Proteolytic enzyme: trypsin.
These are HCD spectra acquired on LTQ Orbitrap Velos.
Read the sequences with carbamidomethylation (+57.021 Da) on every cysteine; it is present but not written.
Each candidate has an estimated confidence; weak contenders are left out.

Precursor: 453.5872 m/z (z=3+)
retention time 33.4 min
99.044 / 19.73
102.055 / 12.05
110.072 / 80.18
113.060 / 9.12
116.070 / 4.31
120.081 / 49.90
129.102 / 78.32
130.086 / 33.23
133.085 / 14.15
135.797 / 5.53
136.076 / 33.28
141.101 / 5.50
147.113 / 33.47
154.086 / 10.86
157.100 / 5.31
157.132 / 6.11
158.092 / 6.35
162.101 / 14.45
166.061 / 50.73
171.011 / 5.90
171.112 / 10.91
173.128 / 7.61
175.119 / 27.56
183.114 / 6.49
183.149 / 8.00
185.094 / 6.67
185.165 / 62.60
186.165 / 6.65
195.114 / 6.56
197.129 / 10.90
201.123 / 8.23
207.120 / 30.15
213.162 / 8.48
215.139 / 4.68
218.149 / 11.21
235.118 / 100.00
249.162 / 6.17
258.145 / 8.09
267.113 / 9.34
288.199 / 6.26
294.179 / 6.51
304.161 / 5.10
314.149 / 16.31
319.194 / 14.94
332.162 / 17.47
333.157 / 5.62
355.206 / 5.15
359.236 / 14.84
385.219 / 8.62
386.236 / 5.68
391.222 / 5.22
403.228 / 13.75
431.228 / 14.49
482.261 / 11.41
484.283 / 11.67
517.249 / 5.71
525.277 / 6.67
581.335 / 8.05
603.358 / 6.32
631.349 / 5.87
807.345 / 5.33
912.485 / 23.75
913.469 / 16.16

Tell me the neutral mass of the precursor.
The calculation (m/z − 1.00728) × 3 returns 1357.740 Da.

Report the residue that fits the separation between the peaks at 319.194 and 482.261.
The gap comes to 163.067. The residue that fits is tyrosine (Y), residue mass 163.063.

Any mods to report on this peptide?
No, none to report.

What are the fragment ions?
- imm H, 110.072
- imm F, 120.081
- y1-H2O, 129.102
- y1-NH3, 130.086
- imm Y, 136.076
- y1, 147.113
- a2, 185.165
- y2-NH3, 201.123
- b2, 213.162
- y2, 218.149
- internal PSF-H2O, 314.149
- y3, 319.194
- internal PSF, 332.162
- internal PSFV, 431.228
- y4, 482.261
- y9 2+, 525.277
- y5, 581.335
- a6, 603.358
- b6, 631.349
- y8, 912.485

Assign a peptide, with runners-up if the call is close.
VLPHPSFVYTAK - almost certain